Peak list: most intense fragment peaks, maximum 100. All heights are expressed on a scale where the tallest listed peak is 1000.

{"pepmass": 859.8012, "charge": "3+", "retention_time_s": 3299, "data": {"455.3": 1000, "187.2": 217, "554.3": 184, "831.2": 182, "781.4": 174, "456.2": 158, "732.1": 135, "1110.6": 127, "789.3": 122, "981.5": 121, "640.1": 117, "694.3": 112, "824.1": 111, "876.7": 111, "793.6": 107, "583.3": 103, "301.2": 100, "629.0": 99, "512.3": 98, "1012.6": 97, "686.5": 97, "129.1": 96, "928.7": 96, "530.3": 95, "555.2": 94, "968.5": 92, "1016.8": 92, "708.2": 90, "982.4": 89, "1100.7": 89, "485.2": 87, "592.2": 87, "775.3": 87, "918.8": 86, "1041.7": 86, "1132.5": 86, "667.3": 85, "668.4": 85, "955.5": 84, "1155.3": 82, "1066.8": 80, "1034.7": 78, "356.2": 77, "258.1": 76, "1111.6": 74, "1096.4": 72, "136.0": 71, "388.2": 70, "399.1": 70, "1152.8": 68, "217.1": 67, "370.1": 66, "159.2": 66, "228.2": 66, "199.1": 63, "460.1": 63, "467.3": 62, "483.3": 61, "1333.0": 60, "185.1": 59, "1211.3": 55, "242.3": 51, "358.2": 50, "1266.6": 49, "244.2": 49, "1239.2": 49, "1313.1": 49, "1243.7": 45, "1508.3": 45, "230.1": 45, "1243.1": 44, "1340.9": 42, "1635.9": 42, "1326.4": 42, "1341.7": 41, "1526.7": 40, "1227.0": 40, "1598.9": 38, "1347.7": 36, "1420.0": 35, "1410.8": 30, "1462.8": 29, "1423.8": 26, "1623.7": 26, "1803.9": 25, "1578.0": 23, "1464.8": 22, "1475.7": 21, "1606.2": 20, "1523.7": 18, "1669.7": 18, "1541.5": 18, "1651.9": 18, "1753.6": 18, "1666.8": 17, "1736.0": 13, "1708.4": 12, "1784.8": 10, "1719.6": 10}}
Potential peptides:
1. SVSNLQKPTPSISQESINLVPGGPK (99%)
Modified residues: none
Calculated monoisotopic mass: 2576.3810 Da
Bonds covered: 13 of 24
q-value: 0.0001
Stretches of unproven order: S1-V2, L5-T9, P10-Q14, S16-I17, P24-K25
Assigned peaks: 455.3 [y5], 187.2 [b2], 554.3 [y6], 781.4 [y8], 456.2 [y5 M+1], 1110.6 [y11], 981.5 [y10], 301.2 [y3], 1012.6 [b19++], 129.1 [y1-H2O], 982.4 [y10 M+1], 667.3 [y7], 955.5 [b9], 388.2 [b4], 1152.8 [y22++], 159.2 [a2], 228.2 [y5++], 483.3 [b5-H2O], 358.2 [y4], 244.2 [y2], 1803.9 [y18-NH3], 1666.8 [b16-NH3]

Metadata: In terms of species, the sample is from Xenopus laevis. The sample was digested using trypsin. Mass spectrometer Orbitrap Fusion, fragmentation HCD. MS2 resolution: low (0.5 m/z tolerance).